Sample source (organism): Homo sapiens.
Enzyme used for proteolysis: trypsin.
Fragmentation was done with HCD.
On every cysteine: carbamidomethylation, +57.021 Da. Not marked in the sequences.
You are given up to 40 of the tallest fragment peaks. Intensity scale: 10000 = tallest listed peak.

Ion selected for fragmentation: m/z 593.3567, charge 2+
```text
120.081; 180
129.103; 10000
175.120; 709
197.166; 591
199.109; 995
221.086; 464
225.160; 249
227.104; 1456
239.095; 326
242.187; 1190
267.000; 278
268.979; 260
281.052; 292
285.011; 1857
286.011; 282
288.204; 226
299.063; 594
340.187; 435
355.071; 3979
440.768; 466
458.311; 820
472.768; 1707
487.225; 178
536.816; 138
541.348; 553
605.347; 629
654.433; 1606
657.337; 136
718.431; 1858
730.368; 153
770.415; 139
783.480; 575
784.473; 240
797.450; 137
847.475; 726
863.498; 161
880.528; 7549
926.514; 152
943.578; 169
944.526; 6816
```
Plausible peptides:
* LKPELM[Oxidation]GLIR	confident
Chemical formula: C53H96N14O14S; Monoisotopic mass: 1184.6951 Da; Share of listed intensity explained: 54%; Protein: Engulfment and cell motility protein 3 (ELMO3, Q96BJ8); Position in protein: 527-536; Protein's organism: Homo sapiens
What each peak is:
y1: 175.12
b2-NH3: 225.16
b2: 242.19
y2: 288.20
internal-PEL: 340.19
y8-CH4SO^2+: 440.77
y4: 458.31
y8^2+: 472.77
internal-PELM[Oxidation]: 487.23
y9^2+: 536.82
y5-CH4SO: 541.35
y5: 605.35
y6-CH4SO: 654.43
y6: 718.43
y7-CH4SO: 783.48
y7: 847.48
y8-CH4SO: 880.53
y8-H2O: 926.51
y8: 944.53